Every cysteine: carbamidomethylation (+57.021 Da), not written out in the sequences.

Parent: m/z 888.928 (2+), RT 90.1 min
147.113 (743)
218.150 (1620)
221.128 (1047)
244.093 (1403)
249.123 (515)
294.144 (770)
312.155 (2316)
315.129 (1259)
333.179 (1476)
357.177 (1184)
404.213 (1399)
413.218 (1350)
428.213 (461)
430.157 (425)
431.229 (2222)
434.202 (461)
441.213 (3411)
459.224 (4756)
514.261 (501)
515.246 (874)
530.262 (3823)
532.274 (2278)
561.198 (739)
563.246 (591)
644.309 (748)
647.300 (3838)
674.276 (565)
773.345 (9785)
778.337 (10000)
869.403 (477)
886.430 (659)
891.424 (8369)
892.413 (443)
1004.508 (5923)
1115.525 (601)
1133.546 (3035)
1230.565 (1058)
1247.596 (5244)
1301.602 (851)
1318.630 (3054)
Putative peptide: [-17.0265]-QVTFANELIMDQADAK (confidence 99%)
Molecular formula: C77H121N19O27S; Theoretical neutral mass: 1775.8400 Da; Explained intensity: 95%; Bonds covered: 13 of 15; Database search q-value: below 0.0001; Protein: glutamate--tRNA ligase (SMACR_05130, A0A8S8ZMM9); Position in protein: 458-473; Observed mass: 1775.841 Da; Order taken from the database: Q1-T3
What each peak is:
147.113 (743) (y1)
218.150 (1620) (y2)
221.128 (1047) (TF-CO internal)
244.093 (1403) (NE internal)
249.123 (515) (TF internal)
294.144 (770) (b3-H2O)
312.155 (2316) (b3)
315.129 (1259) (ANE internal)
333.179 (1476) (y3)
357.177 (1184) (NEL internal)
404.213 (1399) (y4)
413.218 (1350) (?)
428.213 (461) (ANEL internal)
430.157 (425) (DQAD internal)
431.229 (2222) (a4)
434.202 (461) (TFAN internal)
441.213 (3411) (b4-H2O)
459.224 (4756) (b4)
514.261 (501) (y5-H2O)
515.246 (874) (y5-NH3)
530.262 (3823) (b5)
532.274 (2278) (y5)
561.198 (739) (?)
563.246 (591) (?)
644.309 (748) (b6)
647.300 (3838) (y6)
674.276 (565) (?)
773.345 (9785) (b7)
778.337 (10000) (y7)
869.403 (477) (b8-NH3)
886.430 (659) (b8)
891.424 (8369) (y8)
892.413 (443) (?)
1004.508 (5923) (y9)
1115.525 (601) (?)
1133.546 (3035) (y10)
1230.565 (1058) (y11-NH3)
1247.596 (5244) (y11)
1301.602 (851) (y12-NH3)
1318.630 (3054) (y12)

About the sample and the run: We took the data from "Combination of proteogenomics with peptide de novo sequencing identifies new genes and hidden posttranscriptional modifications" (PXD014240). Organism of origin: Sordaria macrospora. Sample details: strain: R19027 (wild type); genotype: wild type; genome: PRJNA391581; material: mycelium; time: 7 days; medium: BMM liquid medium; method: trypsin digestion, pH 8. Digestion was done with trypsin.